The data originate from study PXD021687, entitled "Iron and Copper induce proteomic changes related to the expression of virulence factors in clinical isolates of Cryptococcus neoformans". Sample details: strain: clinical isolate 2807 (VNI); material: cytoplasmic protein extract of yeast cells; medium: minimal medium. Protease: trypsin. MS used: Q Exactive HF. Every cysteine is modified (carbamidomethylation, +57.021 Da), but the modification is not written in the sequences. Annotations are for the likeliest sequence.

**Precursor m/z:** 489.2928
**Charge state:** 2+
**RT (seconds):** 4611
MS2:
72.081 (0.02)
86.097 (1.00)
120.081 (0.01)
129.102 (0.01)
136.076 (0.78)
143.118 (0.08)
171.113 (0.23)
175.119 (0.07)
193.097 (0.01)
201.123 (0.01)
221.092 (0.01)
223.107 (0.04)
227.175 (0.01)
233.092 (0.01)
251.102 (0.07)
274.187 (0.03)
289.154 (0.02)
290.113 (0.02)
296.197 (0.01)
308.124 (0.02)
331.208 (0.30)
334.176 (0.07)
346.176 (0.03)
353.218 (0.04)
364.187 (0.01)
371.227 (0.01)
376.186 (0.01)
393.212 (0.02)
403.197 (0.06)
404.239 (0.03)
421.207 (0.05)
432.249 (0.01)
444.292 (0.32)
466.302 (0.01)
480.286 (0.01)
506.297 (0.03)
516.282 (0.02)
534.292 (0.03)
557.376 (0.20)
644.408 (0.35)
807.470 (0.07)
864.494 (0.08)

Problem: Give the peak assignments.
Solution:
ion	m/z
y1 +R	175.119
y2 +V	274.187
y3 +G	331.208
y4 +I	444.292
y5 +L	557.376
y6 +S	644.408
y7 +Y	807.470
y7++	404.239
y8 +G	864.494
b2 +LG	171.113
b3 +Y	334.176
b4 +S	421.207
b5 +L	534.292
b4-H2O	403.197
b5-H2O	516.282
a2	143.118
a4	393.212
a5	506.297
precursor-H2O++	480.286
int. GY-CO	193.097
int. SL	201.123
int. GY	221.092
int. YS-CO	223.107
int. LI	227.175
int. YS-H2O	233.092
int. YS	251.102
int. GYS-H2O	290.113
int. GYS	308.124
int. YSL-H2O	346.176
int. YSL	364.187
int. SLIG	371.227
imm V	72.081
imm L/I	86.097
imm Y	136.076

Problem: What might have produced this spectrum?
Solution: LGYSLIGVR
Certainty: 0.99

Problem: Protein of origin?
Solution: Uncharacterized protein (CNAG_05595, J9VXN6), residues 329 to 337.

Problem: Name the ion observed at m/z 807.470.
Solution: Assignment for m/z 807.470: y7, i.e. the last 7 residues (YSLIGVR), charge 1+.

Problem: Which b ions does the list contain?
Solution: b2, b3, b4 and b5.

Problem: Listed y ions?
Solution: y1, y2, y3, y4, y5, y6, y7 and y8.